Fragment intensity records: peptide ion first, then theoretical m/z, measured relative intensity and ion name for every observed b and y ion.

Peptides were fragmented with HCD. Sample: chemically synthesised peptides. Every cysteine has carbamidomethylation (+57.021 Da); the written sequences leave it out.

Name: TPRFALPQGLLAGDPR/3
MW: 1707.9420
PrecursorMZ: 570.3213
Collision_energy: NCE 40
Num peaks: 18
175.119 219 y1
199.108 49 b2
272.172 999 y2
355.209 15 b3
392.229 40 b7++
444.220 32 y4
484.769 53 b9++
502.277 11 b4
512.283 15 y10++
515.257 74 y5
573.314 60 b5
628.341 72 y6
686.398 227 b6
798.447 33 y8
911.510 21 b8
926.505 20 y9
968.531 101 b9
1081.615 22 b10

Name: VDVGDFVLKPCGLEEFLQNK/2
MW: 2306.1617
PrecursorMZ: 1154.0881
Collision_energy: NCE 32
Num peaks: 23
147.113 47 y1
215.103 124 b2
261.156 366 y2
314.171 54 b3
371.193 222 b4
389.214 197 y3
486.219 181 b5
502.298 191 y4
633.288 681 b6
649.367 161 y5
667.824 58 y11++
731.872 50 y12++
732.356 427 b7
778.409 88 y6
845.440 183 b8
907.452 75 y7
911.482 65 y15++
973.535 46 b9
1047.040 48 y18++
1077.557 68 y9
1334.641 999 y11
1462.736 220 y12
1575.820 168 y13

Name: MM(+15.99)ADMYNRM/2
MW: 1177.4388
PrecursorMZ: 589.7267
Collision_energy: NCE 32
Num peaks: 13
150.058 35 y1
279.083 227 b2
306.159 33 y2
350.120 49 b3
420.202 77 y3
465.147 51 b4
515.201 13 b8++
524.206 19 y8++
583.266 232 y4
714.306 435 y5
829.333 360 y6
900.370 999 y7
1047.406 109 y8